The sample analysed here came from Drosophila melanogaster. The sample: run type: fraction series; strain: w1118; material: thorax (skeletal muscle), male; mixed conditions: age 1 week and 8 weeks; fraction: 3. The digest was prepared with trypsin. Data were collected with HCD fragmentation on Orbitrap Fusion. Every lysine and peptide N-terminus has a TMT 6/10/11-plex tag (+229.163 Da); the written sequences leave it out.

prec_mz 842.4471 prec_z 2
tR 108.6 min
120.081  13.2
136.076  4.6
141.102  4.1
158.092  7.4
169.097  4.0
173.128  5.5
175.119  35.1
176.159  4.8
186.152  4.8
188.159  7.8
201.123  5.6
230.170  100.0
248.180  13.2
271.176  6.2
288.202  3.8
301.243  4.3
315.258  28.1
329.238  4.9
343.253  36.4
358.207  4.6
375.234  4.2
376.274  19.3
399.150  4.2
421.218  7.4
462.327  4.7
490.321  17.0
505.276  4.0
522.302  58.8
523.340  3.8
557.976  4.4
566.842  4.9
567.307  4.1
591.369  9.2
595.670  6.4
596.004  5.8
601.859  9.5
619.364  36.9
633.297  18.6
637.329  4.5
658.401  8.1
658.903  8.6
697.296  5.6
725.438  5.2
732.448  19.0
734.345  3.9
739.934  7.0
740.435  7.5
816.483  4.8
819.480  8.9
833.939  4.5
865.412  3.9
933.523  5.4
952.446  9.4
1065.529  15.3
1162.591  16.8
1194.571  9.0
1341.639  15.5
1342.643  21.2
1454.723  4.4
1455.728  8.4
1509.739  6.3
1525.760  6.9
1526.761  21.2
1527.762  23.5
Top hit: LFELSNNDFSLR
Assignment confidence: confident, 99%
Mods: only the fixed ones | Elemental formula: C73[13C]4H119N18[15N]O23 | Calculated mass: 1682.8831 Da | Mass error: -2.0 ppm | Matched intensity: 67% | Bonds covered: 11 of 11 | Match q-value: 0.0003 | From protein: Phosphatidylinositol glycan anchor biosynthesis class T (PIG-T, Q9W3G0) | Taxon: Drosophila melanogaster | Neutral mass: 1682.880 Da
Fragment ions: imm F (120.081), y1-17 (158.092), internal LS-28 (173.128), y1 (175.119), internal LS (201.123), whole tag (230.170), y2-17 (271.176), y2 (288.202), a1 (315.258), b1 (343.253), y3-17 (358.207), y3 (375.234), a2 (462.327), b2 (490.321), y4-17 (505.276), y4 (522.302), a3 (591.369), b3 (619.364), y5 (637.329), b4 (732.448), y6-17 (734.345), b5 (819.480), prec-17^2+ (833.939), y7 (865.412), b6 (933.523), y8 (952.446), y9 (1065.529), b8 (1162.591), y10 (1194.571), y11 (1341.639), y11 isotope (1342.643)